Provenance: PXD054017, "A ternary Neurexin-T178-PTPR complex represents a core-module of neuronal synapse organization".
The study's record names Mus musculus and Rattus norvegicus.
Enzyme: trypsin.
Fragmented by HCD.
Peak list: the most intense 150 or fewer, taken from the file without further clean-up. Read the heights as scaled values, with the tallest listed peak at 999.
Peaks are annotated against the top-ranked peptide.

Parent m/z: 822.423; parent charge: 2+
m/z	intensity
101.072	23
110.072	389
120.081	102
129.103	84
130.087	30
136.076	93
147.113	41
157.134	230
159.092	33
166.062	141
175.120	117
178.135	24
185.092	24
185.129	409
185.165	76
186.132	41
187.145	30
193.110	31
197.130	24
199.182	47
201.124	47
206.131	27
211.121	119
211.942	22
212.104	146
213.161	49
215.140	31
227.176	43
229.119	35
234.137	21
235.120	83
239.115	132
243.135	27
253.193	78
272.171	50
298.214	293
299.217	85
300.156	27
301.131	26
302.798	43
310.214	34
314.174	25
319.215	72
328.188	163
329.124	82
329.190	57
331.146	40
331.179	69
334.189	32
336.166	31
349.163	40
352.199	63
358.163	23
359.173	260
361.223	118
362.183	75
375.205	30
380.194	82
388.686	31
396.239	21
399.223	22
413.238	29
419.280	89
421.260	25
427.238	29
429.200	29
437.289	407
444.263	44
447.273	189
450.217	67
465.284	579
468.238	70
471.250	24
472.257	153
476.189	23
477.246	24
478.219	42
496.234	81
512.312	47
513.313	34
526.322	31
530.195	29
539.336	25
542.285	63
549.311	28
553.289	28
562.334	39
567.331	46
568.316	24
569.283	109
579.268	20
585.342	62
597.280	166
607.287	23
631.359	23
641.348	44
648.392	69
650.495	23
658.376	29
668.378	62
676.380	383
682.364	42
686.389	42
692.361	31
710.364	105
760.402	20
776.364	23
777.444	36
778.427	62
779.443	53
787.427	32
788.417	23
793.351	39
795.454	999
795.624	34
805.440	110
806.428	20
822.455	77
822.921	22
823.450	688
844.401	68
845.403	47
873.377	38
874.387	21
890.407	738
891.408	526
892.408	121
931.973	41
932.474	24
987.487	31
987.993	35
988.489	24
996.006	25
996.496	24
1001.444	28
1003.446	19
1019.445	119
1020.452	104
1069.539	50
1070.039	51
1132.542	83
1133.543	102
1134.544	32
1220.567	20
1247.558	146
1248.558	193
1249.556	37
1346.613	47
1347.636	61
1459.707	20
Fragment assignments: 175.120 -> y1 +R, 361.223 -> y3 +SV, 607.287 -> y5 +MD, 793.351 -> y7 +GT(+27.99), 890.407 -> y8 +P, 1019.445 -> y9 +E, 1132.542 -> y10 +L, 1247.558 -> y11 +D, 1346.613 -> y12 +V, 1459.707 -> y13 +L, 185.129 -> b2 +AI, 298.214 -> b3 +L, 512.312 -> b5 +VD, 873.377 -> y8-NH3, 1001.444 -> y9-H2O, 157.134 -> a2, 328.188 -> LVD internal, 358.163 -> DLE internal, 530.195 -> PGT(+27.99)MD internal, 186.132 -> b2+i, 299.217 -> b3+i, 329.190 -> LVD internal+i, 874.387 -> y8-NH3+i, 891.408 -> y8+i, 892.408 -> y8+2i, 1020.452 -> y9+i, 1133.543 -> y10+i, 1134.544 -> y10+2i, 1248.558 -> y11+i, 1249.556 -> y11+2i
Candidate peptides:
1. AILVDLEPGT(+27.99)MDSVR [80%]